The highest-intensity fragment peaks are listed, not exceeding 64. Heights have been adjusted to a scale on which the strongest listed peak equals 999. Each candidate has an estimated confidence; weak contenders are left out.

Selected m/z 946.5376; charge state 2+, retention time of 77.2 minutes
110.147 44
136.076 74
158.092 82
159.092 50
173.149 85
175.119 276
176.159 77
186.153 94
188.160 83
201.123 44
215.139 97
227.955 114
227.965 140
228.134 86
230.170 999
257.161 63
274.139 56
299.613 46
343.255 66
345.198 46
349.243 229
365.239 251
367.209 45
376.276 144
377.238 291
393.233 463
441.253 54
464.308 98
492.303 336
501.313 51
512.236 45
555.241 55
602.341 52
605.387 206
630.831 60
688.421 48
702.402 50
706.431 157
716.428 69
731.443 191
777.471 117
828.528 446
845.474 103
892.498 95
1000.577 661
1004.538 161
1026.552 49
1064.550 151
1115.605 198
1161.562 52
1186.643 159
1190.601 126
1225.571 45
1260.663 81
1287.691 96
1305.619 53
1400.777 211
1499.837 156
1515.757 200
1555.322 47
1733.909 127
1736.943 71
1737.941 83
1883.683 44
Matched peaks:
175.119 → y1+ +R
501.313 → y4+ +VQV
828.528 → y7+ +LTI
1000.577 → y9+ +GD
1115.605 → y10+ +N(deam)
1186.643 → y11+ +A
1287.691 → y12+ +T
1400.777 → y13+ +L
1499.837 → y14+ +V
393.233 → b1+ +(tmt)-Y
492.303 → b2+ +V
605.387 → b3+ +L
706.431 → b4+ +T
777.471 → b5+ +A
892.498 → b6+ +N(deam)
1064.550 → b8+ +GD
158.092 → y1-NH3+
257.161 → y2-NH3+
688.421 → b4-H2O+
1260.663 → b10-H2O+
365.239 → a1+
464.308 → a2+
215.139 → LT internal
228.134 → VQ internal
136.076 → immonium Y
230.170 → tag ion
Peptide candidates:
#1 (tmt)-YVLTAN(deam)GDLTIVQVR, probability 99%
Calculated monoisotopic mass: 1891.0618 Da | Explained intensity: 63% | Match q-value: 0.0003 | Residues whose order the peaks leave open: G7-D8, L9-I11, V12-V14

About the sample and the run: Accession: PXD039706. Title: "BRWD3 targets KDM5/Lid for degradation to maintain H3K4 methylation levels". The sample was prepared from Drosophila melanogaster. Conditions of this sample: material: embryos; time: 18-24 h after egg laying; extract: anti-HA immunoprecipitation; mixed conditions: BRWD3-HA IP and Oregon-R control IP, 3 replicates each. The enzyme used for digestion was trypsin. Recorded with HCD fragmentation (instrument: Orbitrap Fusion).